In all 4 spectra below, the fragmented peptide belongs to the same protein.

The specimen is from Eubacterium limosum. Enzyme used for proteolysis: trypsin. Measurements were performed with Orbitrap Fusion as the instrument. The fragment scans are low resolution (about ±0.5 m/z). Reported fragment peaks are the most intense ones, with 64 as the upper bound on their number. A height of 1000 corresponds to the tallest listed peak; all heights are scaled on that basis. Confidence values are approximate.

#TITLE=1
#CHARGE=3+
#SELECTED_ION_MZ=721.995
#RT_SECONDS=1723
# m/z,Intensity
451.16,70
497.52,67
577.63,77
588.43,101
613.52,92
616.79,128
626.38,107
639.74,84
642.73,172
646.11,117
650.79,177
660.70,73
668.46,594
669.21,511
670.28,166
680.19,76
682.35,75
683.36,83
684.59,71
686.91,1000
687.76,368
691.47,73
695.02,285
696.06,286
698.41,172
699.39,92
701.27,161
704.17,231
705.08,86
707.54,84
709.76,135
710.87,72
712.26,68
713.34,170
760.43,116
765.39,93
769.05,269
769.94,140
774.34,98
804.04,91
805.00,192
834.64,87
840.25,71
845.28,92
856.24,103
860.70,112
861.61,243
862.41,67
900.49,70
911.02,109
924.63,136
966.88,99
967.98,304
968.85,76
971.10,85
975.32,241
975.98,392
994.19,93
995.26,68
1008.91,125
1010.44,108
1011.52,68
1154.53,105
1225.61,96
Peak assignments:
686.91 → b13-H2O 2+
967.98 → y16 2+
696.06 → b13 2+
698.41 → y11 2+
924.63 → y15 2+
616.79 → y15 3+
1010.44 → b10
1154.53 → y8
856.24 → y14 2+
588.43 → y4
774.34 → y5
1225.61 → y9
613.52 → y9 2+
840.25 → b8
451.16 → y3
1011.52 → b10 isotope
Peptide: TQSHEADAVAC[+57.0215]GYWHLYR (prob. 0.99)

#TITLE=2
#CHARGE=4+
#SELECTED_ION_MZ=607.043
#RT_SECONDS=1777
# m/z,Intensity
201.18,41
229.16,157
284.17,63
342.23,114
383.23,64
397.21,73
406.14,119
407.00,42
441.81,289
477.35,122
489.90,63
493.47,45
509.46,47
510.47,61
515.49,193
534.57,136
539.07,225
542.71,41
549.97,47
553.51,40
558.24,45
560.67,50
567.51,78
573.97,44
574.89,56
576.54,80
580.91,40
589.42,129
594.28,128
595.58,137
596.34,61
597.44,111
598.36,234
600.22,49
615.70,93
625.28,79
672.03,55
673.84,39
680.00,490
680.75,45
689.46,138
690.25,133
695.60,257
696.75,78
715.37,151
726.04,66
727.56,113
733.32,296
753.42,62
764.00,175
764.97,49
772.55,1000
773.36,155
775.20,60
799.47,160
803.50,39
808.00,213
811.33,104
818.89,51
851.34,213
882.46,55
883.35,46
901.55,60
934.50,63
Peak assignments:
772.55 → y14 2+
680.00 → y12 2+
733.32 → y20 3+
695.60 → y19 3+
598.36 → b11 2+ or y5-H2O
539.07 → y15 3+
808.00 → y15 2+
515.49 → y14 3+
229.16 → b2
715.37 → y13 2+
589.42 → b11-H2O 2+
477.35 → y13 3+
342.23 → b3
811.33 → b7
615.70 → y11 2+
625.28 → b6
510.47 → b5
882.46 → b8
201.18 → a2
Peptide: VEIPADWANAQDEAVEAKDEPK (prob. 0.99)

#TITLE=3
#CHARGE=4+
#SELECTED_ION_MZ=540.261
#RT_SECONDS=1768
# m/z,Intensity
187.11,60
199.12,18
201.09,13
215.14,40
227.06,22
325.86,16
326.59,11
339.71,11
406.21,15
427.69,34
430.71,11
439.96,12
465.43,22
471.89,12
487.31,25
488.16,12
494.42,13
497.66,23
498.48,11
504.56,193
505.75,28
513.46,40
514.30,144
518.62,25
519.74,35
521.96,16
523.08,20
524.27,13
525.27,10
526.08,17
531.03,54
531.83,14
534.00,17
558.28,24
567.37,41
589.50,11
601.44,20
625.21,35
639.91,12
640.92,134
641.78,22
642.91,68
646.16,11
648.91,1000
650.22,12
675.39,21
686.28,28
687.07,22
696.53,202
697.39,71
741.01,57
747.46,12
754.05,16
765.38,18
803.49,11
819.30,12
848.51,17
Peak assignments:
648.91 → y18 3+
696.53 → b14 2+
504.56 → b10-H2O 2+
640.92 → y11 2+
187.11 → a2
741.01 → y13 2+
567.37 → y10 2+
215.14 → b2
513.46 → b10 2+
Peptide: TLAAHALSIFGDHGDVM[+15.9949]AC[+57.0215]R (prob. 0.99)

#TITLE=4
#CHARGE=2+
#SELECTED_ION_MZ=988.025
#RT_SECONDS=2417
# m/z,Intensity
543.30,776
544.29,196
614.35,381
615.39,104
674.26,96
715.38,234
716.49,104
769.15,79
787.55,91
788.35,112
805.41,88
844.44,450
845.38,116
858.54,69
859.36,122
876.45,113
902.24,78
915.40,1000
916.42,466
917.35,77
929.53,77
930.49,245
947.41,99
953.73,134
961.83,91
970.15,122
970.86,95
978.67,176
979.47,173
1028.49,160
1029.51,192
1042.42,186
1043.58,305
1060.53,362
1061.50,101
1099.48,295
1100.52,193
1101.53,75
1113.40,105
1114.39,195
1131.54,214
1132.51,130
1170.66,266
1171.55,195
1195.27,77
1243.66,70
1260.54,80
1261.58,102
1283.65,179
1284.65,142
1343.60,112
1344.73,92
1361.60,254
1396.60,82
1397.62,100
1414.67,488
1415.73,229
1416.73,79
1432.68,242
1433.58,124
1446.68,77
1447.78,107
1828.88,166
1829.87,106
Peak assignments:
915.40 → y9
543.30 → y5
1414.67 → b14-H2O
916.42 → y9 isotope
844.44 → y8
614.35 → y6
1060.53 → b10
1043.58 → b10-NH3
1099.48 → y11
1170.66 → y12
1361.60 → b13
930.49 → b9-NH3
1432.68 → b14
715.38 → y7
1415.73 → b14-H2O isotope
1131.54 → b11
544.29 → y5 isotope
1171.55 → y12 isotope
1100.52 → y11 isotope
1042.42 → b10-H2O
1283.65 → y13
1828.88 → b18
1028.49 → y10
1284.65 → y13 isotope
1132.51 → b11 isotope
1433.58 → b14 isotope
859.36 → b8-NH3
845.38 → y8 isotope
876.45 → b8
1343.60 → b13-H2O
788.35 → b7-NH3
1829.87 → b18 isotope
615.39 → y6 isotope
716.49 → y7 isotope
1061.50 → b10 isotope
947.41 → b9
674.26 → b6-H2O
1344.73 → b13-H2O isotope
805.41 → b7
1260.54 → b12
929.53 → b9-H2O
1446.68 → y14
1243.66 → b12-NH3
858.54 → b8-H2O
Peptide: ETLANYLAAIAETAPEAVK (prob. 0.99)

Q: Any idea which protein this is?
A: Pyruvate:ferredoxin oxidoreductase (nifJ, A0AAC9W427).

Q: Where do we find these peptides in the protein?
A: TLAAHALSIFGDHGDVMACR (115-134), VEIPADWANAQDEAVEAKDEPK (616-637), ETLANYLAAIAETAPEAVK (889-907), TQSHEADAVACGYWHLYR (1089-1106).

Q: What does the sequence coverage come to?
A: 79 of 1178 residues, which is 7%.